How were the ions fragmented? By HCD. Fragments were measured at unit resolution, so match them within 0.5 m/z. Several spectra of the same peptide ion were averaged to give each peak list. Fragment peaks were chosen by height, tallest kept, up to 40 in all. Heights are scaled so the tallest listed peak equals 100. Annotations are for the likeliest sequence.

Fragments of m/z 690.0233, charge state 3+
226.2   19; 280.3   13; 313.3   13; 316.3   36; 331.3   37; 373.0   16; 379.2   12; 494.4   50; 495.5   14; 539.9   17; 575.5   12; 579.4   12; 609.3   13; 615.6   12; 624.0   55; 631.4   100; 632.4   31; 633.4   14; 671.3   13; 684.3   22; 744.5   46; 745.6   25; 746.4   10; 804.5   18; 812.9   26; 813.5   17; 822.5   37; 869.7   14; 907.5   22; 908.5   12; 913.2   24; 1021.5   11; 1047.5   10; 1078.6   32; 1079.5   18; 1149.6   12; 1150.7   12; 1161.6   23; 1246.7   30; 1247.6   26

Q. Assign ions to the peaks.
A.
331.3 → y3 +GVR
494.4 → y4 +Y
631.4 → y5 +H
316.3 → y5^2
744.5 → y6 +I
373.0 → y6^2
907.5 → y7 +Y
1021.5 → y8 +N
1078.6 → y9 +G
539.9 → y9^2
1149.6 → y10 +A
575.5 → y10^2
1246.7 → y11 +P
624.0 → y11^2
913.2 → y16^2
609.3 → y16^3
671.3 → y18^3 +SV
822.5 → b8
1047.5 → b11 +PAG
1161.6 → b12 +N
226.2 → b3-18
804.5 → b8-18
313.3 → y3-18 or b4-18
869.7 → y15^2 or b16^2
684.3 → parent-18^3
495.5 → y4 13C
632.4 → y5 13C
745.6 → y6 13C
908.5 → y7 13C
1079.5 → y9 13C
1247.6 → y11 13C

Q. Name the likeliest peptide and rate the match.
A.
1) GSVSL[Label:13C(6)]KEDPAGNYIHYGVR: very high

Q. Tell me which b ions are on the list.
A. b8, b11 and b12.